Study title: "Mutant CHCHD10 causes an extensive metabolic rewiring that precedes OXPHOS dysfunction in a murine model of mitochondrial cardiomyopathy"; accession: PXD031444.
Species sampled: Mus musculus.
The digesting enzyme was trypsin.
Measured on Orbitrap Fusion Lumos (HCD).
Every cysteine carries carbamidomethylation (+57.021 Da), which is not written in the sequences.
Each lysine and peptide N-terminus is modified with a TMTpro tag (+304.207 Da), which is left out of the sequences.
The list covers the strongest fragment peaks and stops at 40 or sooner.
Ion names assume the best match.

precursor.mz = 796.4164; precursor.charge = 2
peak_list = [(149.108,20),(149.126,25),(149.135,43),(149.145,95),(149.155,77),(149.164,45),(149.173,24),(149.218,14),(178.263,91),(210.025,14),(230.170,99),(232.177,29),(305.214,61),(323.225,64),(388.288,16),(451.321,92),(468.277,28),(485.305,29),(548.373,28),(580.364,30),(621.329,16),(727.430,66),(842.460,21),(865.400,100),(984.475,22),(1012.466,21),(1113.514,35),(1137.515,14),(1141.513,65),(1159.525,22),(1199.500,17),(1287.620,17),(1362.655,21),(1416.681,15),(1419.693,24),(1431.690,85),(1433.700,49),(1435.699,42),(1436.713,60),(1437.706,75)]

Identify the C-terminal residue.
Lysine, i.e. K.

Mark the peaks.
* 305.214 = cleaved tag
* 451.321 = y1
* 468.277 = b1
* 580.364 = y2
* 621.329 = b2
* 727.430 = y3
* 842.460 = y4
* 865.400 = b4
* 984.475 = a5
* 1012.466 = b5
* 1113.514 = a6
* 1141.513 = b6

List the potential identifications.
  YH[+15.9949]EDFEK, 90%